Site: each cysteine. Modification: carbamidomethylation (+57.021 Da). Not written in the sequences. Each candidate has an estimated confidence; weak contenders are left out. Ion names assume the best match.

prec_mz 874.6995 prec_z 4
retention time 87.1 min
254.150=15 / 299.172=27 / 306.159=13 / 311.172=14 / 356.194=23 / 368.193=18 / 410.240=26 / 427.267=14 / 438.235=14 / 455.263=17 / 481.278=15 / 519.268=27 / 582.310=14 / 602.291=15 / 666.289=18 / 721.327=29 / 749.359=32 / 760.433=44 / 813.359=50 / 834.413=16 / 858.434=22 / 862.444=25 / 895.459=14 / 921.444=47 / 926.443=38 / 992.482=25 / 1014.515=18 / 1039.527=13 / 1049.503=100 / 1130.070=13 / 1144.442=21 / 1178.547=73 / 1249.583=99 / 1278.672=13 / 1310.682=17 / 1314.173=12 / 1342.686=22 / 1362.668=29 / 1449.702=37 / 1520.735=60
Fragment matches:
ion	m/z
y6	666.289
y7 +F	813.359
y8 +I	926.443
y9 +I	1039.527
y20++	1130.070
y24++	1314.173
y25++ +G	1342.686
y25+++	895.459
y29+++	1014.515
b4	356.194
b5 +V	455.263
y6-CH4SO	602.291
y7-CH4SO	749.359
y8-CH4SO	862.444
y25-CH4SO++	1310.682
b5-NH3	438.235
a5	427.267
Suggested sequence: LGANVASAQGPTGLGKYLMRSPTGEIIFGGETM[Oxidation]R 0.90
Modified residues: oxidation on M33; Chemical formula: C151H247N43O48S2; Calculated mass: 3494.7650 Da; Error: +1.1 ppm; Backbone bonds with an ion: 9 of 33; From protein: Photosystem II CP43 reaction center protein (psbC, P10898); Protein's organism: Chlamydomonas reinhardtii; Observed mass: 3494.769 Da; Stretches of unproven order: L1-N4, A6-Q9, P11-L14, G15-E25, G29-R34
Probable second peptide in the scan: VQASLAEGASLSDAWSR (2+), giving b3 299.172, y4 519.268, y6 721.327, y7 834.413, y8 921.444, y9 992.482, y10 1049.503, y11 1178.547, y12 1249.583, y13 1362.668, y14 1449.702, y15 1520.735

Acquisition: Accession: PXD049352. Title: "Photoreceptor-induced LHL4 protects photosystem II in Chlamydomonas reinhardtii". The sample analysed here came from Chlamydomonas reinhardtii. For digestion, trypsin was used. The mass spectrometer was Orbitrap Exploris 480.